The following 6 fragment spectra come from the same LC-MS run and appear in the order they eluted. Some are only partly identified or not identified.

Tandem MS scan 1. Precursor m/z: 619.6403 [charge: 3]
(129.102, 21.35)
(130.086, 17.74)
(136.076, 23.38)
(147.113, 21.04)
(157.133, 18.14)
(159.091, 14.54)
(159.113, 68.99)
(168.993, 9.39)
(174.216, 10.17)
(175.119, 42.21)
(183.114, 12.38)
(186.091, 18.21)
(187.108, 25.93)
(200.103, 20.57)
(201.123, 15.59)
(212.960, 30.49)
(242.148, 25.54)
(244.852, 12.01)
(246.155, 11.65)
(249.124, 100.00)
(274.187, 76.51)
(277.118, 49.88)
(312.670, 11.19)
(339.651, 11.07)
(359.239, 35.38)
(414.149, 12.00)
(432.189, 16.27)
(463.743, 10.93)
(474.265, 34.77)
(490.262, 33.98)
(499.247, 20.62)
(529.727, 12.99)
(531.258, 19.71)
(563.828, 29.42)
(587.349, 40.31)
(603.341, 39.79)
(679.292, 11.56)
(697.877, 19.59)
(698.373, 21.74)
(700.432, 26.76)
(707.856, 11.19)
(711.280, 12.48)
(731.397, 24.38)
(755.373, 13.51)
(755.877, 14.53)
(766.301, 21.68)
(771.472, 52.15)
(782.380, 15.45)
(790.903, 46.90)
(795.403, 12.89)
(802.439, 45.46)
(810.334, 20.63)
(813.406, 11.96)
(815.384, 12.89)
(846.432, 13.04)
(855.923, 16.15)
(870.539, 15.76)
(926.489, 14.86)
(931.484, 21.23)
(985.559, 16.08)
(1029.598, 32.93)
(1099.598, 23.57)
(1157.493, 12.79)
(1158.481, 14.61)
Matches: {"FEADTGHNDVALLDLAR": "99%"}
Modified residues: none; Elemental formula: C80H125N23O28; Monoisotopic mass: 1855.9064 Da; Precursor mass error: -4.0 ppm
Peak assignments: y1 (175.119); y2 (246.155); a2 (249.124); b2 (277.118); y3 (359.239); y4 (474.265); y5 (587.349); y13++ (697.877); y13++ isotope (698.373); y6 (700.432); y7 (771.472); y15++ (790.903); y8 (870.539); y9 (985.559); y10 (1099.598); b11 (1157.493)

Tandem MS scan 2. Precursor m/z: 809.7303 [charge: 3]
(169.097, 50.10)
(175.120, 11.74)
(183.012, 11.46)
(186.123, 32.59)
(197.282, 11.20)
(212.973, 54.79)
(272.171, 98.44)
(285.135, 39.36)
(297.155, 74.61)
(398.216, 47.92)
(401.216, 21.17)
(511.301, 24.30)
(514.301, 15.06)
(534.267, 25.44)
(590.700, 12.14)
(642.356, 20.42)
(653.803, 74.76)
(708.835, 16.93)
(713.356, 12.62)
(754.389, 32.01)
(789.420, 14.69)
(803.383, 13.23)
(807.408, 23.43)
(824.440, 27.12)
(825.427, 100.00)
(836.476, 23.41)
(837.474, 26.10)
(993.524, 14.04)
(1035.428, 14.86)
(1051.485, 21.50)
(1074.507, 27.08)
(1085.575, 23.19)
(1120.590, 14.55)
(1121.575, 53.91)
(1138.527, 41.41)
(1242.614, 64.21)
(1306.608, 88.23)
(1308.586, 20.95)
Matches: {"FHILN(deam)QAPAQPASDM(ox)FQLEPR": "55%", "FHILNQ(deam)APAQPASDM(ox)FQLEPR": "40%"}
Localization is not certain.
Peak assignments, assuming the first: internal AP (169.097); y1 (175.120); y2 (272.171); b2 (285.135); internal QAP (297.155); b3 (398.216); y3 (401.216); b4 (511.301); y4 (514.301); y5 (642.356); y11++ (653.803); y12-H2O++ (708.835); b6 (754.389); y6 (789.420); b7-H2O (807.408); b7 (825.427); b9 (993.524); y8 (1051.485); b10 (1121.575); y9 (1138.527); y11-CH4SO (1242.614); y11 (1306.608)

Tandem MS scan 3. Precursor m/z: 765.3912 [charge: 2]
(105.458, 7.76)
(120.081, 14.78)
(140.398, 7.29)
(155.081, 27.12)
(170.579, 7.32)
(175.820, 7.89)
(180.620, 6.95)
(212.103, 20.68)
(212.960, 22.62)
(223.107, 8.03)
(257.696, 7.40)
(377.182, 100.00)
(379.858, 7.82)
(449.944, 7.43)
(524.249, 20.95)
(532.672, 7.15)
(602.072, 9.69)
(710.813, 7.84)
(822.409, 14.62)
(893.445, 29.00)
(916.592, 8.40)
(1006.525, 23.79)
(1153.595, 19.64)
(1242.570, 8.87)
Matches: {"LTAVNHDAAIFPGGF": "90%"}
Modified residues: none; Elemental formula: C71H104N18O20; Monoisotopic mass: 1528.7674 Da; Precursor mass error: +0.3 ppm
Peak assignments: immonium F (120.081); internal PG (155.081); internal PGG (212.103); y2 (223.107); y4 (377.182); y5 (524.249); b8 (822.409); b9 (893.445); b10 (1006.525); b11 (1153.595)

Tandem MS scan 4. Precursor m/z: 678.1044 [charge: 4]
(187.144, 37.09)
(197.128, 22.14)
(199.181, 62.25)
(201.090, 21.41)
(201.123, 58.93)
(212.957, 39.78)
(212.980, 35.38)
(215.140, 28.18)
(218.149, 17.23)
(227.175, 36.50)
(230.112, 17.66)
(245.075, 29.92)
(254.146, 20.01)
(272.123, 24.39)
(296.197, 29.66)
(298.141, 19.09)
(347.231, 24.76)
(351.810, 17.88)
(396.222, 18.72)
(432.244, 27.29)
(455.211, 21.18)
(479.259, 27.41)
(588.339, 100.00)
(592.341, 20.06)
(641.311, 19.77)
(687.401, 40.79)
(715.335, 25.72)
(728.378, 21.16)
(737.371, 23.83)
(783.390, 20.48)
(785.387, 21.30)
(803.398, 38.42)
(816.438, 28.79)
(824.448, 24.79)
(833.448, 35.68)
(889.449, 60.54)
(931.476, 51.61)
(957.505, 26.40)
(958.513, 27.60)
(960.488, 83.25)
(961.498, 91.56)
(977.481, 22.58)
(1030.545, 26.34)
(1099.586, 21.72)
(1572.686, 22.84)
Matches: {"LDSLTTSFGFPVGAATLVDEVGVDVAK isolated at M+1": "90%"}
Modified residues: none; Elemental formula: C122H194N28O41; Monoisotopic mass: 2707.3956 Da
Peak assignments: a2 (201.123); y2 (218.149); internal GVD (272.123); b3-H2O (298.141); internal PVGAA (396.222); y4 (432.244); y6 (588.339); y7 (687.401); y8 (816.438); y9 (931.476); y10 (1030.545)

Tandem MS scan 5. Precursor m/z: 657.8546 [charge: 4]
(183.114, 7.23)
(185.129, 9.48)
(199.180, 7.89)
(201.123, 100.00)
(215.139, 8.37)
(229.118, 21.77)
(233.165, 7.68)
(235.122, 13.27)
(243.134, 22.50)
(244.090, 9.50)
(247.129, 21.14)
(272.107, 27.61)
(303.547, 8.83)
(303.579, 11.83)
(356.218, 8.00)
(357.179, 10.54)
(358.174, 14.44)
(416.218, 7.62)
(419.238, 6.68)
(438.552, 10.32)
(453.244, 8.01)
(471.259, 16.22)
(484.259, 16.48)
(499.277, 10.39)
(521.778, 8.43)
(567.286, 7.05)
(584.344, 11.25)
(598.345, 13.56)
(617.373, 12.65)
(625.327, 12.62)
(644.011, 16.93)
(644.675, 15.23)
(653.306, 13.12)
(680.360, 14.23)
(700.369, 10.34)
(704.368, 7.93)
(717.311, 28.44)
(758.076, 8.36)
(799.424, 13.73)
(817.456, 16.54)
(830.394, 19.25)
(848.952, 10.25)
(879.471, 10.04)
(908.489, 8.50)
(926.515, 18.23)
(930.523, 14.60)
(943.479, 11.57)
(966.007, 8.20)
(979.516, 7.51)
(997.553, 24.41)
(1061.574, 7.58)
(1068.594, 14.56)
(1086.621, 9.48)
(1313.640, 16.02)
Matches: {"DLQDLLPHLGLVPC(pam)VLIGHSM(ox)GGR isolated at M+1": "85%"}
Modified residues: propionamide on C14 and oxidation on M21; Elemental formula: C115H191N33O33S2; Monoisotopic mass: 2626.3723 Da
Peak assignments: a2 (201.123); b2 (229.118); b3 (357.179); y12+++ (438.552); internal LVPC(pam) (484.259); y10++ (521.778); internal PHLGLV (617.373); y18+++ (644.011); b6-H2O (680.360); y7 (717.311); b22+++ (799.424); y8 (830.394); y9 (943.479); y12 (1313.640)

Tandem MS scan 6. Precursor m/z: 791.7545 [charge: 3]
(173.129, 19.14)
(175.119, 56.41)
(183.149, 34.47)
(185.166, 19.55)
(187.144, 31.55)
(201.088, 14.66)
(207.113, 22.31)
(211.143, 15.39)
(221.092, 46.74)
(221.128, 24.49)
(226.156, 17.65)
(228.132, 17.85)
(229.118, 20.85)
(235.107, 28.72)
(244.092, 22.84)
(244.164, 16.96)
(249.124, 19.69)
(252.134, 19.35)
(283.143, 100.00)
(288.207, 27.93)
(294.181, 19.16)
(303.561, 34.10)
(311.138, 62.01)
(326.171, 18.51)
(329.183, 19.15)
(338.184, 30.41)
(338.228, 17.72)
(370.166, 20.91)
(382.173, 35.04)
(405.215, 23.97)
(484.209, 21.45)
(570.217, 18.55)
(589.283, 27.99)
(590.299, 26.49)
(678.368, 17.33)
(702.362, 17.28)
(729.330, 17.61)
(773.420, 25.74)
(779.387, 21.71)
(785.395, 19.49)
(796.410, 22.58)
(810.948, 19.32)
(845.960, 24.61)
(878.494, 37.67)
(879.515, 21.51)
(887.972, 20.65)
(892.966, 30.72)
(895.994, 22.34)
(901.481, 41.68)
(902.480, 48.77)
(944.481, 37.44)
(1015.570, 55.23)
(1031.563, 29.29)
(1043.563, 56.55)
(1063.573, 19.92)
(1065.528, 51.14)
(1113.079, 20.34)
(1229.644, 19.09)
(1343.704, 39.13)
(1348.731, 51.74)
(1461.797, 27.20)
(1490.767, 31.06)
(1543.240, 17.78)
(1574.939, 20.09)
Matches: {"FYAAEVASAIGYLHSLNIIYR isolated at M+2": "90%"}
Modified residues: none; Elemental formula: C112H167N27O30; Monoisotopic mass: 2370.2372 Da
Peak assignments: y1 (175.119); a2 (283.143); b2 (311.138); internal VASA (329.183); y2 (338.184); b3 (382.173); precursor-NH3+++ (785.395); y15++ (845.960); y7 (878.494); y8 (1015.570); y11 (1348.731); y12 (1461.797)

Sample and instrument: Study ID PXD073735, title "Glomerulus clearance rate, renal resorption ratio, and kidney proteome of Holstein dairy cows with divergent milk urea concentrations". Source species: Bos taurus. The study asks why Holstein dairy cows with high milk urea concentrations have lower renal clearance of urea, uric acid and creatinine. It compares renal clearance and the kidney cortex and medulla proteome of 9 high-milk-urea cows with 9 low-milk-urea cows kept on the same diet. Experimental condition: strain: German Holstein; material: kidney cortex and medulla; medium: total mixed ration, 15% crude protein. The proteins had been digested by trypsin. Acquisition was done on Q Exactive HF.